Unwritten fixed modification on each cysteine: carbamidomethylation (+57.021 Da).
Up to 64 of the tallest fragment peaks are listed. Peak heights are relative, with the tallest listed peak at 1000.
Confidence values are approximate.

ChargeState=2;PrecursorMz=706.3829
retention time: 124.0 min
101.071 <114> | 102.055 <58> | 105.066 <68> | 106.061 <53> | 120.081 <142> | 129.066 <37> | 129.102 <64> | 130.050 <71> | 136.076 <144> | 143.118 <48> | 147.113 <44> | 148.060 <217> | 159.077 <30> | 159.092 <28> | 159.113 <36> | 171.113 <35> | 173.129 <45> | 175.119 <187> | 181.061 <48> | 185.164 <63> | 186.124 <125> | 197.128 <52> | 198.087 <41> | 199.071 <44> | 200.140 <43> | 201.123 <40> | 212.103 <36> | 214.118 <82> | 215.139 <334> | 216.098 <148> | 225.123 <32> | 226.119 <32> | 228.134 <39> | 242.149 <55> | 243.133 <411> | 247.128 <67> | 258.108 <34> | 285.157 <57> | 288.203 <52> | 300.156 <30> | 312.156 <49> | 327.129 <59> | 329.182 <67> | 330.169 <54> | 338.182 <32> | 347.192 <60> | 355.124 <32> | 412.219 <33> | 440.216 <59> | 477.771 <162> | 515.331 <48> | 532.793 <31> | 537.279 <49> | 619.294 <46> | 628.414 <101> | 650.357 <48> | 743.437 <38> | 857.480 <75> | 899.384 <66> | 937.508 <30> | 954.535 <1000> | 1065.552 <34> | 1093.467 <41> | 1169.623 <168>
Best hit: LESQPNDLNLLR
Reliability: 0.99
Molecular formula: C60H102N18O21
Calculated mass: 1410.7467 Da
Error: +3.2 ppm
Matched intensity: 61%
Cleavages seen: 9 of 11
Observed mass: 1410.751 Da
Residues whose order the peaks leave open: L1-E2, N9-L10
Interpreted peaks: 175.119 -> y(1) | 288.203 -> y(2) | 515.331 -> y(4) | 628.414 -> y(5) | 743.437 -> y(6) | 857.480 -> y(7) | 954.535 -> y(8) | 477.771 -> y(8)(2+) | 1169.623 -> y(10) | 243.133 -> b(2) | 330.169 -> b(3) | 937.508 -> y(8)-NH3 | 1065.552 -> y(9)-NH3 | 532.793 -> y(9)-H2O(2+) | 225.123 -> b(2)-H2O | 312.156 -> b(3)-H2O | 440.216 -> b(4)-H2O | 215.139 -> a(2) | 198.087 -> internal SQ-H2O | 200.140 -> internal LN-CO | 212.103 -> internal PN | 216.098 -> internal SQ | 226.119 -> internal QP | 228.134 -> internal LN | 327.129 -> internal PND | 101.071 -> imm Q | 102.055 -> imm E

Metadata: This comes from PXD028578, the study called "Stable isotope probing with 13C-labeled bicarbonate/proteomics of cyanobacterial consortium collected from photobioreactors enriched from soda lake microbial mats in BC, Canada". Origin (species): Phormidium sp. OSCR. Stable isotope probing with 13C-bicarbonate combined with metaproteomics was used to follow carbon transfer from the cyanobacterium Candidatus Phormidium alkaliphilum to heterotrophic members of an alkaliphilic soda-lake consortium. Cultures from a stirred photobioreactor received 2% 13C bicarbonate under a 16:8 h light:dark cycle. Samples were taken initially and at the end of each day and night over two days. Sample details: material: cell pellet; treatment: 13C-bicarbonate (2% 13C); setting: stirred photobioreactor, 16:8 h light:dark. The proteins underwent trypsin digestion. Instrument: Q Exactive (fragmentation by HCD).